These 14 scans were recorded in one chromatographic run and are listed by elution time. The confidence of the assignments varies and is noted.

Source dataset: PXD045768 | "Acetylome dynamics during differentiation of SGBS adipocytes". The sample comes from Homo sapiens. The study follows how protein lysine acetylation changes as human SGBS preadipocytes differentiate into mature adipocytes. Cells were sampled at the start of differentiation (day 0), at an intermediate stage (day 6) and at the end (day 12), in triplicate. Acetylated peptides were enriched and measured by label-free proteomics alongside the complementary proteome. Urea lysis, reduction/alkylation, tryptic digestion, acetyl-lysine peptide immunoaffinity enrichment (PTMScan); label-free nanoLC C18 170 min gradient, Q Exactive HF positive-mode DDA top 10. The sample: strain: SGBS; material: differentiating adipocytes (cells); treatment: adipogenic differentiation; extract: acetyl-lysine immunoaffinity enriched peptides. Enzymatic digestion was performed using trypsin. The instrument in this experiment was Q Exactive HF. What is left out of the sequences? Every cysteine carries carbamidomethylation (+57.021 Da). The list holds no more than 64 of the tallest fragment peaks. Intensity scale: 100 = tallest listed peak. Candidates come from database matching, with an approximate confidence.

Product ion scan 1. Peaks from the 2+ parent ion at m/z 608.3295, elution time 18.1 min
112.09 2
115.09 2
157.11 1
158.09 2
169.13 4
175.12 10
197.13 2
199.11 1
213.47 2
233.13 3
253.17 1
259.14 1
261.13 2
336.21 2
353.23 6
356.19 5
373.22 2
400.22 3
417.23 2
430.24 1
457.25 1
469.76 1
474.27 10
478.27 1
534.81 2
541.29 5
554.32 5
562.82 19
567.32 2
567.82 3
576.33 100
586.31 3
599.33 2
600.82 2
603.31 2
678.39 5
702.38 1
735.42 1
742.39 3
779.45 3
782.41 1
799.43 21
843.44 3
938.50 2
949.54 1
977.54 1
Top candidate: no reliable match
Measured neutral mass: 1214.644 Da

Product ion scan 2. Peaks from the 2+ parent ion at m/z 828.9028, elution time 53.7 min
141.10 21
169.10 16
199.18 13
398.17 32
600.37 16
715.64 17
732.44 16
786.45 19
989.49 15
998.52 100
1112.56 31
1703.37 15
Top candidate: PANDFNPDADAK(+42.01)ALR
Confidence: strong, 90%
Modifications: acetylation on K12 | Organism: Homo sapiens | Measured neutral mass: 1655.791 Da
Identified fragments: 141.10 (a2); 169.10 (b2); 398.17 (b4); 600.37 (y5); 786.45 (y7); 998.52 (y9); 1112.56 (y10)

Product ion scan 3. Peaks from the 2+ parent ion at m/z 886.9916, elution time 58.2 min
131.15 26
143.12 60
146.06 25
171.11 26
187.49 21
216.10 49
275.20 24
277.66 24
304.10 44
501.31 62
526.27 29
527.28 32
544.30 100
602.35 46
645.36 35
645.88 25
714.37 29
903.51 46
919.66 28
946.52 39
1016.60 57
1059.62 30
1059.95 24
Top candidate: no confident match
Measured neutral mass: 1771.969 Da

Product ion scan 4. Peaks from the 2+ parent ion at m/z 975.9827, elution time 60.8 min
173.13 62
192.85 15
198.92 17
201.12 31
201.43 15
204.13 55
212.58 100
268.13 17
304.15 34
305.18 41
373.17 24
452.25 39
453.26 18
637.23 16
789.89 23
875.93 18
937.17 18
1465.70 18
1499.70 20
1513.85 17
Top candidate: TVGDINTERPGMLDFTGK
Confidence: strong, 90%
Modifications: none | Organism: Homo sapiens | Measured neutral mass: 1949.951 Da
Identified fragments: 173.13 (a2); 201.12 (b2); 204.13 (y2); 305.18 (y3); 373.17 (b4); 452.25 (y4); 789.89 (y14²⁺); 875.93 (y16²⁺); 1465.70 (y13); 1499.70 (b14)

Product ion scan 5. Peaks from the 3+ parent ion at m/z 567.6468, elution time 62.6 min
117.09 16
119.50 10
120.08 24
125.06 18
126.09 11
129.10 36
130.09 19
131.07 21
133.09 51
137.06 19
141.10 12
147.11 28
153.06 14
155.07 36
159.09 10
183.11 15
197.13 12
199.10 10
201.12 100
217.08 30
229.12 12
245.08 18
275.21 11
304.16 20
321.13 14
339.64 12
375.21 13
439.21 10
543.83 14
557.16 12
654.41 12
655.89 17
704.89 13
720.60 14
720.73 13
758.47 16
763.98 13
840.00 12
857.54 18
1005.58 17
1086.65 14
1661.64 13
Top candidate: DEQQISAAVEK(+42.01)AIKK via the M+1 peak
Confidence: strong, 85%
Modifications: acetylation on K11 | Organism: Homo sapiens | Measured neutral mass: 1699.919 Da (M+1 peak)
Identified fragments: 126.09 (imm(K(ac)-NH3)); 129.10 (y1-H2O); 130.09 (y1-NH3); 147.11 (y1); 217.08 (a2); 245.08 (b2); 275.21 (y2); 543.83 (y10²⁺); 655.89 (y12-NH3²⁺); 758.47 (y6); 857.54 (y7); 1086.65 (y10)

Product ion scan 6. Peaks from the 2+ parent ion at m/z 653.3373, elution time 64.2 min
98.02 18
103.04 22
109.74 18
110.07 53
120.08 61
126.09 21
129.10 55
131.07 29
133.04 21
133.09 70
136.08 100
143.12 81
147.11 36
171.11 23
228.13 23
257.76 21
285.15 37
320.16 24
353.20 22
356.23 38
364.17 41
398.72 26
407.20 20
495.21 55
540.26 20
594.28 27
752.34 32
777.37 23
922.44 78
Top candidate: GLGGVGLSAVMGCK
Confidence: very strong, 99%
Modifications: only the fixed ones | Measured neutral mass: 1304.660 Da
Identified fragments: 129.10 (y1-H2O); 133.04 (imm(C(cam))); 143.12 (a2); 147.11 (y1); 171.11 (b2); 228.13 (b3); 285.15 (b4); 364.17 (y3); 495.21 (y4); 594.28 (y5); 752.34 (y7); 922.44 (y9)

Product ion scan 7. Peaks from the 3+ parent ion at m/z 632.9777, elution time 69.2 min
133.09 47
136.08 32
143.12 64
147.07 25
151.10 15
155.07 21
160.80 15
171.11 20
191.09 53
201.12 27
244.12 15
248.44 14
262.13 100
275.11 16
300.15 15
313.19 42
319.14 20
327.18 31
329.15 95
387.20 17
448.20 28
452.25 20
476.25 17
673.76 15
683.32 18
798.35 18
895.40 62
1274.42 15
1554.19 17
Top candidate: GIAAK(+42.01)YQIDPDACFSAK
Confidence: strong, 90%
Modifications: acetylation on K5 | Organism: Homo sapiens | Measured neutral mass: 1895.911 Da
Identified fragments: 136.08 (imm(Y)); 143.12 (a2); 171.11 (b2); 201.12 (y2-NH3); 313.19 (b4); 452.25 (y4); 476.25 (int AAK(+42.01)Y); 683.32 (y6); 798.35 (y7); 895.40 (y8)

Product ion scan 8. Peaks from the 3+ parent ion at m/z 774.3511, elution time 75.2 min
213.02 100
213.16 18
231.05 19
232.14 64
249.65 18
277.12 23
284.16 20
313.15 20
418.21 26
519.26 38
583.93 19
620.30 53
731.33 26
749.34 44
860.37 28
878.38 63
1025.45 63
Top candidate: TTQFSCTLGEK(+42.01)FEETTADGR via the M+1 peak
Confidence: strong, 90%
Modifications: acetylation on K11 | Organism: Homo sapiens | Measured neutral mass: 2320.031 Da (M+1 peak)
Identified fragments: 232.14 (y2); 277.12 (int FE); 313.15 (b3-H2O); 418.21 (y4); 519.26 (y5); 620.30 (y6); 731.33 (y7-H2O); 749.34 (y7); 860.37 (y8-H2O); 878.38 (y8); 1025.45 (y9)

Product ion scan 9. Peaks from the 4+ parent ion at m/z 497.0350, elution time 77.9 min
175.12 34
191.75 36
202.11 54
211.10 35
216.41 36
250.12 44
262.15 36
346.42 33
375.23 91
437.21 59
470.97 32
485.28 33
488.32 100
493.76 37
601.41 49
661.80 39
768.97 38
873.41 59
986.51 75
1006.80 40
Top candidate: DLHLHQEIPTSLLILSR
Confidence: strong, 90%
Modifications: none | Organism: Homo sapiens | Measured neutral mass: 1984.111 Da
Identified fragments: 175.12 (y1); 262.15 (y2); 375.23 (y3); 437.21 (b7²⁺); 488.32 (y4); 493.76 (b8²⁺); 601.41 (y5); 873.41 (b7); 986.51 (b8)

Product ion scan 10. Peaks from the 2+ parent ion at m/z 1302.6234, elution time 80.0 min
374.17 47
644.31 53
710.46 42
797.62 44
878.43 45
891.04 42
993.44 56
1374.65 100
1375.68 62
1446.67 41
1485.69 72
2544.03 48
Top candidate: VGNPFELDTQQGPQVDK(+42.01)EQFER via the M+1 peak
Confidence: weak, 60%
Measured neutral mass: 2603.232 Da (M+1 peak)
Identified fragments: 374.17 (int PFE); 644.31 (b6); 878.43 (y6); 993.44 (y7); 1374.65 (y11); 1485.69 (y12-NH3)

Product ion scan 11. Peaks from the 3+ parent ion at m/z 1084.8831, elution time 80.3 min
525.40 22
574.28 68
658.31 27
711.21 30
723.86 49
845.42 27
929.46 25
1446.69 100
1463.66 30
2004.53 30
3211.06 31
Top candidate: M(+15.99)PGGPK(+42.01)PGGGPGLSTPGGHPKPPHRGGGEPRGGR via the M+1 peak
Confidence: very weak, 30%
Other candidates: M(+15.99)PGGPKPGGGPGLSTPGGHPK(+42.01)PPHRGGGEPRGGR via the M+1 peak (very weak, 25%)
The doubt is over which residue is modified.
Measured neutral mass: 3251.627 Da (M+1 peak)
Identified fragments (best match): 723.86 (b16²⁺); 1446.69 (b16)

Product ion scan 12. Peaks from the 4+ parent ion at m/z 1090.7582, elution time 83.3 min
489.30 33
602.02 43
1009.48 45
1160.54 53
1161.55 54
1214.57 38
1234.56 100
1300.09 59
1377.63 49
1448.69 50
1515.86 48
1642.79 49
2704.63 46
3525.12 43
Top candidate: LTKPIVCWCIGTCATMFSSEVQFGHAGACANQASETAVAK via the M+1 peak
Confidence: very weak, 35%
Other candidates: LTKPIVCWCIGTCATMFSSEVQ(+0.98)FGHAGACANQASETAVAK (very weak, 20%)
A deamidated peptide is hard to tell from a heavier isotope of the unmodified one.
Measured neutral mass: 4359.004 Da (M+1 peak)
Identified fragments (best match): 489.30 (y5); 1160.54 (y23²⁺); 1377.63 (y14); 1448.69 (y15); 1642.79 (y17)

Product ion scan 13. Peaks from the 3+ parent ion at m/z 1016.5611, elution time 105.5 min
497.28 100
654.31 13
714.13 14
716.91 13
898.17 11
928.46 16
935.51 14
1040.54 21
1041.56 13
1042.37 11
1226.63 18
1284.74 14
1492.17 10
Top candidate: IEVIKPGDLGVDLTSK(+42.01)LSVISVEDPPQR via the M+1 peak
Confidence: very weak, 35%
Other candidates: IEVIK(+42.01)PGDLGVDLTSKLSVISVEDPPQR via the M+1 peak (very weak, 25%)
The doubt is over which residue is modified.
Measured neutral mass: 3046.661 Da (M+1 peak)
Identified fragments (best match): 497.28 (y4); 716.91 (b14-H2O²⁺); 935.51 (y26³⁺); 1040.54 (y9); 1041.56 (y19²⁺); 1226.63 (y11)

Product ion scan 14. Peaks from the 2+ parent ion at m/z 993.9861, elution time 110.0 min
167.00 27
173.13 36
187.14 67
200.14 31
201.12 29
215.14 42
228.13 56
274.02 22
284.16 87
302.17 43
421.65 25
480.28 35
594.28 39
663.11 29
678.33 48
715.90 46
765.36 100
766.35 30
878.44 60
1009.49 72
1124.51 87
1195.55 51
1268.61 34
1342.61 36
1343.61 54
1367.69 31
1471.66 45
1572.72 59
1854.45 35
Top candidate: TLSITEFADMLSGNAGGFR
Confidence: very strong, 99%
Modifications: none | Organism: Homo sapiens | Measured neutral mass: 1985.958 Da
Identified fragments: 173.13 (int LS-CO); 187.14 (a2); 201.12 (int LS); 215.14 (b2); 284.16 (b3-H2O); 302.17 (b3); 678.33 (y7); 765.36 (y8); 878.44 (y9); 1009.49 (y10); 1124.51 (y11); 1195.55 (y12); 1342.61 (y13); 1343.61 (y13 M+1); 1471.66 (y14); 1572.72 (y15)